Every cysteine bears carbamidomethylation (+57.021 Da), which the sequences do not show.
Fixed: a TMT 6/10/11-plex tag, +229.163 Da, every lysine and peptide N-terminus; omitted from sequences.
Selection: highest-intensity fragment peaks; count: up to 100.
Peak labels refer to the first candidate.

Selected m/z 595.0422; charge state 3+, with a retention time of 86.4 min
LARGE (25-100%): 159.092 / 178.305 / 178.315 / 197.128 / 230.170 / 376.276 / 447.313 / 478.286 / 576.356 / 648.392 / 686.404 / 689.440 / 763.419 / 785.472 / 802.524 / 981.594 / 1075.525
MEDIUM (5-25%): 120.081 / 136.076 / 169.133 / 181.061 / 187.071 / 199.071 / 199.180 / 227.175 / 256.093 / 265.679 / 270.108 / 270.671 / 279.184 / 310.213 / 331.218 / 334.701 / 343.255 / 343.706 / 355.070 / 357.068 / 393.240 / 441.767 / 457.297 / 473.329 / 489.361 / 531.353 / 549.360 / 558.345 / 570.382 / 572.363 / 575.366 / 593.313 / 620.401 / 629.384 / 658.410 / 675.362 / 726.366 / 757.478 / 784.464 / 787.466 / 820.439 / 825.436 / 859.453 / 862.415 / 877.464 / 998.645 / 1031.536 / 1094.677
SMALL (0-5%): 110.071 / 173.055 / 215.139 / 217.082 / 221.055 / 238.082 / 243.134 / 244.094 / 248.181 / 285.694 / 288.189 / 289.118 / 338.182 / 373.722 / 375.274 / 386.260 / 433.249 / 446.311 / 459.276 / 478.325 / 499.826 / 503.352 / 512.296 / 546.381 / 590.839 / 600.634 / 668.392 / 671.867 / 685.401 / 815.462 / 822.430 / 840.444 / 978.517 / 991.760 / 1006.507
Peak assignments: y1 376.276 | y2 447.313 | y3 576.356 | y4 689.440 | y5 802.524 | y7 998.645 | y7²⁺ 499.826 | y8²⁺ 549.360 | b1 343.255 | b2 457.297 | b3 558.345 | b4 686.404 | b5 785.472 | b7 981.594 | b8 1094.677 | b4-H2O 668.392 | a4 658.410 | a5 757.478 | PVI internal 310.213 | whole tag 230.170
Potential peptides:
- INTQVPVILEAK	almost certain, 99%
Mods: only the fixed ones
Elemental formula: C76[13C]8H145N17[15N]2O22
Cleavages seen: 10 of 11
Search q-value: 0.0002
Measured neutral mass: 1782.105 Da
Order taken from the database: P6-V7

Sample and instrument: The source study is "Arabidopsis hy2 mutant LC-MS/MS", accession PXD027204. Taxonomy: Arabidopsis thaliana. Sample details: strain: Col-4; material: seedlings; genotype: wild type; medium: half-strength Murashige and Skoog, 1% sucrose, agar; fraction: 5. The digesting enzyme was trypsin. Spectra were acquired by HCD fragmentation; the instrument was Orbitrap Fusion Lumos.